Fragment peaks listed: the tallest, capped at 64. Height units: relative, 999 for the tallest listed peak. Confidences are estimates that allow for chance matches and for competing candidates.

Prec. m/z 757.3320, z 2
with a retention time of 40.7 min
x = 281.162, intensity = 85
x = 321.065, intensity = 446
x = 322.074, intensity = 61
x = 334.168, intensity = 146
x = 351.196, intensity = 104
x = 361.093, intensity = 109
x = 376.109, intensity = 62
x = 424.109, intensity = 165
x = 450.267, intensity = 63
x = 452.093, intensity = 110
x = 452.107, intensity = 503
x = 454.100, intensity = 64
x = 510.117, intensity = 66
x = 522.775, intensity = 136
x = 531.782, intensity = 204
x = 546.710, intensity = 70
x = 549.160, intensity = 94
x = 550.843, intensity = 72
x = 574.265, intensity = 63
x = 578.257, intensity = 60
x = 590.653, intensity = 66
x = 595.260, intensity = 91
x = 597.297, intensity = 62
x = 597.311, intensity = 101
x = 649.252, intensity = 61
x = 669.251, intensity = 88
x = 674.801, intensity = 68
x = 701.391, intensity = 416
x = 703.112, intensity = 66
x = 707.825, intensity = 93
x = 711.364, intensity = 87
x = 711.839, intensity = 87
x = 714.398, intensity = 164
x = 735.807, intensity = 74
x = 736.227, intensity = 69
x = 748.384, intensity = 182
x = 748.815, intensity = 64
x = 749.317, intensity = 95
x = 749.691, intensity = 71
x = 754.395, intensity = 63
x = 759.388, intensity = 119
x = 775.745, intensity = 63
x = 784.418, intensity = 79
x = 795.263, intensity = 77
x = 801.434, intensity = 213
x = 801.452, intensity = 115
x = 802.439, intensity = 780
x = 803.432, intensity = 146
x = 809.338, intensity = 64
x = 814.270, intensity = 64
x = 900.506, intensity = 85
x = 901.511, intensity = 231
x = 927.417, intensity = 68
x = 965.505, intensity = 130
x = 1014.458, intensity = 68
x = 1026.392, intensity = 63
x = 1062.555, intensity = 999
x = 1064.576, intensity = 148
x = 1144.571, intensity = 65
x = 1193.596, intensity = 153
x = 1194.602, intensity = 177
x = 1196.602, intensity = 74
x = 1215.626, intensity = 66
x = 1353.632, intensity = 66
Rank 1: C[Carbamidomethyl]C[Carbamidomethyl]MPYTPIC[Carbamidomethyl]IAK 0.99
PTMs: carbamidomethylation on C1, carbamidomethylation on C2 and carbamidomethylation on C9
Theoretical neutral mass: 1512.6597 Da
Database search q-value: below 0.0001
Observed mass: 1512.649 Da
Fragment ions:
x = 281.162, intensity = 85, id = n/a
x = 321.065, intensity = 446, id = b2
x = 322.074, intensity = 61, id = n/a
x = 334.168, intensity = 146, id = n/a
x = 351.196, intensity = 104, id = y6(2+)
x = 361.093, intensity = 109, id = n/a
x = 376.109, intensity = 62, id = n/a
x = 424.109, intensity = 165, id = a3
x = 450.267, intensity = 63, id = n/a
x = 452.093, intensity = 110, id = n/a
x = 452.107, intensity = 503, id = b3
x = 454.100, intensity = 64, id = n/a
x = 510.117, intensity = 66, id = n/a
x = 522.775, intensity = 136, id = y9-H2O(2+)
x = 531.782, intensity = 204, id = y9(2+)
x = 546.710, intensity = 70, id = n/a
x = 549.160, intensity = 94, id = b4
x = 550.843, intensity = 72, id = n/a
x = 574.265, intensity = 63, id = n/a
x = 578.257, intensity = 60, id = n/a
x = 590.653, intensity = 66, id = n/a
x = 595.260, intensity = 91, id = n/a
x = 597.297, intensity = 62, id = n/a
x = 597.311, intensity = 101, id = y10(2+)
x = 649.252, intensity = 61, id = n/a
x = 669.251, intensity = 88, id = n/a
x = 674.801, intensity = 68, id = n/a
x = 701.391, intensity = 416, id = y6
x = 703.112, intensity = 66, id = n/a
x = 707.825, intensity = 93, id = n/a
x = 711.364, intensity = 87, id = n/a
x = 711.839, intensity = 87, id = n/a
x = 714.398, intensity = 164, id = n/a
x = 735.807, intensity = 74, id = n/a
x = 736.227, intensity = 69, id = n/a
x = 748.384, intensity = 182, id = n/a
x = 748.815, intensity = 64, id = prec-NH3(2+)
x = 749.317, intensity = 95, id = prec-NH3(2+) isotope
x = 749.691, intensity = 71, id = n/a
x = 754.395, intensity = 63, id = n/a
x = 759.388, intensity = 119, id = n/a
x = 775.745, intensity = 63, id = n/a
x = 784.418, intensity = 79, id = y7-H2O
x = 795.263, intensity = 77, id = b6-H2O
x = 801.434, intensity = 213, id = n/a
x = 801.452, intensity = 115, id = n/a
x = 802.439, intensity = 780, id = y7
x = 803.432, intensity = 146, id = n/a
x = 809.338, intensity = 64, id = n/a
x = 814.270, intensity = 64, id = n/a
x = 900.506, intensity = 85, id = n/a
x = 901.511, intensity = 231, id = n/a
x = 927.417, intensity = 68, id = n/a
x = 965.505, intensity = 130, id = y8
x = 1014.458, intensity = 68, id = n/a
x = 1026.392, intensity = 63, id = n/a
x = 1062.555, intensity = 999, id = y9
x = 1064.576, intensity = 148, id = n/a
x = 1144.571, intensity = 65, id = n/a
x = 1193.596, intensity = 153, id = y10
x = 1194.602, intensity = 177, id = y10 isotope
x = 1196.602, intensity = 74, id = n/a
x = 1215.626, intensity = 66, id = n/a
x = 1353.632, intensity = 66, id = y11

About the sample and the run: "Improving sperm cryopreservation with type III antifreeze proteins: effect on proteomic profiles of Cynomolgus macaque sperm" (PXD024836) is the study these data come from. Sample details: organism: Macaca fascicularis; material: sperm. Protease: trypsin. MS/MS acquired on timsTOF Pro.